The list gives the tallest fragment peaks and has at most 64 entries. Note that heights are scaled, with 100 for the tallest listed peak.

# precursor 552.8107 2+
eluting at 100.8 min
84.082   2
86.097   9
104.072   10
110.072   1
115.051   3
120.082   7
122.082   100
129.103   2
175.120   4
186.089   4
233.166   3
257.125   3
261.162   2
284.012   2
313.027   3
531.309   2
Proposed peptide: [+43.0058]-AAAFWALRR (0.25) / another sequence or form (0.75)
Neutral mass: 1103.607 Da
Peak annotations: 175.12 -> y1, 115.05 -> b1, 186.09 -> b2, 257.13 -> b3, 86.10 -> immonium L/I, 120.08 -> immonium F

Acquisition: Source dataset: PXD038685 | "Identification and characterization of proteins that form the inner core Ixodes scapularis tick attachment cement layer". Species in the dataset: Ixodes scapularis and Oryctolagus cuniculus. Conditions of this sample: extract: urea protein extract, trypsin digest. Proteolytic enzyme: trypsin. Instrument: Q Exactive HF.